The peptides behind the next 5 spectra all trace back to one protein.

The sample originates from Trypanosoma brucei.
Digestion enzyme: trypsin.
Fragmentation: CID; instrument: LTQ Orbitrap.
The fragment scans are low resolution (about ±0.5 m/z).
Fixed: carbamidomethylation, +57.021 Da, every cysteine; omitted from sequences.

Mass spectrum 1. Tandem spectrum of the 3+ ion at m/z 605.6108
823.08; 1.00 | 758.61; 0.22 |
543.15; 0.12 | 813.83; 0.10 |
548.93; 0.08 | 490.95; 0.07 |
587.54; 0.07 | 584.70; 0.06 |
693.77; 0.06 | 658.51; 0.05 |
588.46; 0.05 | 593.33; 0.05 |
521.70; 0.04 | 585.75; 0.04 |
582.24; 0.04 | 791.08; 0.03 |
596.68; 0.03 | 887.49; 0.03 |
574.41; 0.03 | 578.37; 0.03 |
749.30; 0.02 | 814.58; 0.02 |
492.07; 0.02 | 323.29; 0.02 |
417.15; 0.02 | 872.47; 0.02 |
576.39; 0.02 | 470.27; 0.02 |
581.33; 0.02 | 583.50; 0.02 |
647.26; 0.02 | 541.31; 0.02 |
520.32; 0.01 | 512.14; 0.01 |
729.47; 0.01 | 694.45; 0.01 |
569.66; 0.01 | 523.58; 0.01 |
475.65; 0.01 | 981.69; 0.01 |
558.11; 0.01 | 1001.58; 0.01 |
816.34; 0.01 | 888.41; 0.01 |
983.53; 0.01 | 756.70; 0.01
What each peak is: 658.51 y10^2+, 693.77 y11^2+, 758.61 y12^2+, 823.08 y13^2+, 749.30 y12-18^2+, 813.83 y13-18^2+, 543.15 y13-18^3+
Best candidate: AVEEAM[+15.9949]ETYKDDIER (0.99)

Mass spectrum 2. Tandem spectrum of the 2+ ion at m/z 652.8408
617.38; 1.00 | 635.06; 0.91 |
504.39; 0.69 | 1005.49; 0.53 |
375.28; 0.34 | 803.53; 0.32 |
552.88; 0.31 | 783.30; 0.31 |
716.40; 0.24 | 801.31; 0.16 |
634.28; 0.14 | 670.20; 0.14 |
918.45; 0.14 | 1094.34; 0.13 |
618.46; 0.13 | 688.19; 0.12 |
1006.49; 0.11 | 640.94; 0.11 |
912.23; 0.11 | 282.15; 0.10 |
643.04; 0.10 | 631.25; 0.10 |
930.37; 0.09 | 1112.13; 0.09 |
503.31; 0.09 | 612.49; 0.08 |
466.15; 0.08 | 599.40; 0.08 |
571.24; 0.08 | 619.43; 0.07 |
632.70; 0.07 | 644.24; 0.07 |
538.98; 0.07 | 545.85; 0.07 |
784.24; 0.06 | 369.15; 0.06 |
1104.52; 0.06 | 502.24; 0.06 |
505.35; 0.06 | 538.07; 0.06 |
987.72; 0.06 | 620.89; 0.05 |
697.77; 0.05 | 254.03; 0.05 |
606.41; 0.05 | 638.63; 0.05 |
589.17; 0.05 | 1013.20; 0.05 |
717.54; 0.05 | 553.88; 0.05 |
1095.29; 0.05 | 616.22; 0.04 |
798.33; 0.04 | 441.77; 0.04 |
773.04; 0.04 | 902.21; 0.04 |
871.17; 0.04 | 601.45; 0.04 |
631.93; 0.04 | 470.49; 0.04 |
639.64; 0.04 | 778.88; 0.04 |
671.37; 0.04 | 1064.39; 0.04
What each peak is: 375.28 y3, 504.39 y4, 617.38 y5, 716.40 y6, 803.53 y7, 918.45 y8, 1005.49 y9, 503.31 y9^2+, 1104.52 y10, 552.88 y10^2+, 502.24 b5, 589.17 b6, 688.19 b7, 801.31 b8, 930.37 b9, 599.40 y5-18, 282.15 b3-18, 369.15 b4-18, 571.24 b6-18, 670.20 b7-18, 783.30 b8-18, 912.23 b9-18, 505.35 y4 isotope, 618.46 y5 isotope, 671.37 b7-18 isotope, 717.54 y6 isotope, 784.24 b8-18 isotope, 1006.49 y9 isotope
Best candidate: EAVSDSVIETVR (0.99)

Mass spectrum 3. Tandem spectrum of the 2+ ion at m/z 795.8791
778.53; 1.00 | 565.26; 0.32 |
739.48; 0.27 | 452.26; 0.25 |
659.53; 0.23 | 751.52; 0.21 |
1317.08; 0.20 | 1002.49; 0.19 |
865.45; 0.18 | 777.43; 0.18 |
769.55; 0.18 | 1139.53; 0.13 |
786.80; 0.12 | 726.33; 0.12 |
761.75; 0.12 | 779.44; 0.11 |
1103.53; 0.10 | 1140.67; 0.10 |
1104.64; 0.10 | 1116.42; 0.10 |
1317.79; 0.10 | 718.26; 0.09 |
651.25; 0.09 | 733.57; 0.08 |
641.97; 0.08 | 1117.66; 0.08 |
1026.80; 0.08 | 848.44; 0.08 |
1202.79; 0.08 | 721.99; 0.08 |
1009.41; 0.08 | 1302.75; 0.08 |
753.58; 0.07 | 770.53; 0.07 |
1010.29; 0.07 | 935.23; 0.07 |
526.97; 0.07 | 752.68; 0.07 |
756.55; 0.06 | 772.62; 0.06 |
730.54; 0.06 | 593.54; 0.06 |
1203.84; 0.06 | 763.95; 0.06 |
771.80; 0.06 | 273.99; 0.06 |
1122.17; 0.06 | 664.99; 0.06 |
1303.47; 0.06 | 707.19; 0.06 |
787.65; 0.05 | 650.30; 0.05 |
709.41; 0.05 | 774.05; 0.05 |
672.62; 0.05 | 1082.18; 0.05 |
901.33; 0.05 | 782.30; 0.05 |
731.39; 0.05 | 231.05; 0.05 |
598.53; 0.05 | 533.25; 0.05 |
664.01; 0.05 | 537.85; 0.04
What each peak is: 452.26 y3, 565.26 y4, 751.52 y6, 865.45 y7, 1002.49 y8, 1116.42 y9, 1317.79 y11, 659.53 y11^2+, 739.48 y12^2+, 273.99 b2, 726.33 b6, 1139.53 b10, 848.44 y7-17, 1009.41 b9-17, 786.80 prec-18^2+, 752.68 y6 isotope, 1140.67 b10 isotope
Best candidate: LCNSNHNSVLYNR (0.99)

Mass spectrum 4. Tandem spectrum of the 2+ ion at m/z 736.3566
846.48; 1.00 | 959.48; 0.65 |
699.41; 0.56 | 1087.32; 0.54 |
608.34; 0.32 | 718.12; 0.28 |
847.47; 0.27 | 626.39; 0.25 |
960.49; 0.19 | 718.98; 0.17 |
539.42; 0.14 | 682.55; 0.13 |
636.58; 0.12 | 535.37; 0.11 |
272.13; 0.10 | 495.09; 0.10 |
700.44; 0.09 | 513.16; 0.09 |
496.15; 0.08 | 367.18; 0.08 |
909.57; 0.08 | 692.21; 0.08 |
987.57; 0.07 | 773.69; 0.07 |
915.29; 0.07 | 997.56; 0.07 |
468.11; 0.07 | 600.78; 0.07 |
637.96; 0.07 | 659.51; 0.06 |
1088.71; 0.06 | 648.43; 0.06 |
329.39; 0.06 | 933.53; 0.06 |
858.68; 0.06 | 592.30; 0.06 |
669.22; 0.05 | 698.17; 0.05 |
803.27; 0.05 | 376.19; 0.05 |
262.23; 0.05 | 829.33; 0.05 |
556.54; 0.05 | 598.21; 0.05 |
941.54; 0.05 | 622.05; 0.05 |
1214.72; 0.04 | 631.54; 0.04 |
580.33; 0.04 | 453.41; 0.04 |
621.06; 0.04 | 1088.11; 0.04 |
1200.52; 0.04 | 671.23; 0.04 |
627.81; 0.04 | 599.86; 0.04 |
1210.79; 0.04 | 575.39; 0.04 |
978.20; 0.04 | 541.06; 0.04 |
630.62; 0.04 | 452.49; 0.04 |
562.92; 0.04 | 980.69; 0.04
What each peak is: 262.23 y2, 376.19 y3, 539.42 y4, 699.41 y5, 846.48 y6, 959.48 y7, 1087.32 y8, 1200.52 y9, 636.58 y10^2+, 272.13 b3, 513.16 b5, 626.39 b6, 933.53 b8, 829.33 y6-17, 941.54 y7-18, 535.37 y8-18^2+, 367.18 b4-18, 495.09 b5-18, 608.34 b6-18, 700.44 y5 isotope, 847.47 y6 isotope, 960.49 y7 isotope
Best candidate: EAALQIFCYNSR (0.99)

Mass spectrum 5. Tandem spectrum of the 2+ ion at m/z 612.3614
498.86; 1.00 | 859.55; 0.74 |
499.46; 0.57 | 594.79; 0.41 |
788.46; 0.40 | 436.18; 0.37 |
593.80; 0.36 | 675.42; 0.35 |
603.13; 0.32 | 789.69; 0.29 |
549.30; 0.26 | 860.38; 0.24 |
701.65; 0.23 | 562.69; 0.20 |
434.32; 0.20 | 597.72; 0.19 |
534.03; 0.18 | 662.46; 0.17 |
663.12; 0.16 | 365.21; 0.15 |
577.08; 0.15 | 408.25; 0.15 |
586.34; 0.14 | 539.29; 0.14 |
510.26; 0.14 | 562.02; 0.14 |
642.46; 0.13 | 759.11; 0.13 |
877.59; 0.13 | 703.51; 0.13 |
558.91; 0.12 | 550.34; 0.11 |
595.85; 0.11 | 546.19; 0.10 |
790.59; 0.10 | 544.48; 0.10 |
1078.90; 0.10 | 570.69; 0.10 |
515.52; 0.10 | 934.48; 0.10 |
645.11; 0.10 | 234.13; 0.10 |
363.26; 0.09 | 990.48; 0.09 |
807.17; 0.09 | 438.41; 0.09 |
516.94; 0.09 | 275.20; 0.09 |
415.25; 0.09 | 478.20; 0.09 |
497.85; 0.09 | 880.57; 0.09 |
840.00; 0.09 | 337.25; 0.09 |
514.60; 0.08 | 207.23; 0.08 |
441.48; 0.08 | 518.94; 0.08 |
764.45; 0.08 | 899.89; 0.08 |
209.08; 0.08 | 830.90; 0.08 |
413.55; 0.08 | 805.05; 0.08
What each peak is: 234.13 y2, 434.32 y4, 675.42 y6, 788.46 y7, 859.55 y8, 498.86 y9^2+, 365.21 b4, 436.18 b5, 549.30 b6, 662.46 b7, 877.59 b9, 990.48 b10, 337.25 a4, 408.25 a5, 603.13 prec-18^2+, 550.34 b6 isotope, 860.38 y8 isotope
Best candidate: GGLHALLQSLSK (0.99)

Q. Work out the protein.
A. Eukaryotic translation initiation factor 3 subunit 8, putative (Tb10.6k15.2220, Q38AD5).

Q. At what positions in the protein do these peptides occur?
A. AVEEAMETYKDDIER (140-154), GGLHALLQSLSK (277-288), EAVSDSVIETVR (364-375), LCNSNHNSVLYNR (423-435), EAALQIFCYNSR (602-613).

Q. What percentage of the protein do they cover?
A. The coverage comes to 64 of 740 residues, or 9%.